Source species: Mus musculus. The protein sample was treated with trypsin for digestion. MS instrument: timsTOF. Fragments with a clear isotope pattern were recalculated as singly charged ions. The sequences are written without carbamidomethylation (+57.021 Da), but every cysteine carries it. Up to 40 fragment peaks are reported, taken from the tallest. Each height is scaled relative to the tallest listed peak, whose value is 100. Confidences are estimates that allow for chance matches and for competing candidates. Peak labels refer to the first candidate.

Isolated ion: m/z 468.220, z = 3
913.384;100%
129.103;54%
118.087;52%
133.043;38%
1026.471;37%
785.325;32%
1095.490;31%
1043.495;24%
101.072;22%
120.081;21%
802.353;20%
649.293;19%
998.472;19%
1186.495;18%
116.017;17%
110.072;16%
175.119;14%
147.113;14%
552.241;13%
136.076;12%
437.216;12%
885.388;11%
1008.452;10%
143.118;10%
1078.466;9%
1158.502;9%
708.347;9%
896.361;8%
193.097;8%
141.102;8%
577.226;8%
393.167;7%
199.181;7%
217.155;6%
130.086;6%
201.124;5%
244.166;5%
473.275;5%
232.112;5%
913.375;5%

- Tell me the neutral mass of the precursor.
  1401.638 Da, which is the difference m/z − 1.00728 multiplied by 3.

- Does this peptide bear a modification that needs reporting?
  No.

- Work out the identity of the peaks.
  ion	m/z
b7	913.384
y1	118.087
imm. C(cam)	133.043
b8	1026.471
b6	785.325
imm. Q	101.072
a8	998.472
b9	1186.495
imm. H	110.072
a7	885.388
b8-H2O	1008.452
a9	1158.502
b7-NH3	896.361
b6²⁺	393.167
y2	217.155

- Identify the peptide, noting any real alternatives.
  KTCEEHQLCVV
Reliability: 99%